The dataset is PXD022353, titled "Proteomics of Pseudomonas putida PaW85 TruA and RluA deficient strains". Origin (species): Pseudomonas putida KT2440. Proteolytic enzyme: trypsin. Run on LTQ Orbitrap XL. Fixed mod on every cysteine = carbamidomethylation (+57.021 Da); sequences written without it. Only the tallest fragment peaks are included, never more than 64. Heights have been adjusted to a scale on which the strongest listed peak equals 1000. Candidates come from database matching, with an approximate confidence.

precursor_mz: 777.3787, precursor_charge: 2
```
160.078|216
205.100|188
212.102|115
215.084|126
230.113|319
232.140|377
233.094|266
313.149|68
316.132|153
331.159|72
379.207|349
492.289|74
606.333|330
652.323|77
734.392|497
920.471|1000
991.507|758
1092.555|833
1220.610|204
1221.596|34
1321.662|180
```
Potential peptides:
1. MTTQTAWQNLFGR 0.99
Elemental formula: C68H104N20O20S
Theoretical neutral mass: 1552.7456 Da
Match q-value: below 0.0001
From protein: Phosphoenolpyruvate carboxykinase (ATP) (pckA, A5VX32)
Residues: 111-123
Species: Pseudomonas putida
Measured neutral mass: 1552.743 Da
Order taken from the database: M1-T2, G12-R13
Identified fragments:
y2: 232.140
y3: 379.207
y4: 492.289
y5: 606.333
y6: 734.392
y7: 920.471
y8: 991.507
y9: 1092.555
y10: 1220.610
y11: 1321.662
b2: 233.094
y11-18^2: 652.323
b2-18: 215.084
b3-18: 316.132
a2: 205.100
internal TQ-18: 212.102
internal TQ: 230.113
internal TTQ-18: 313.149
internal TTQ: 331.159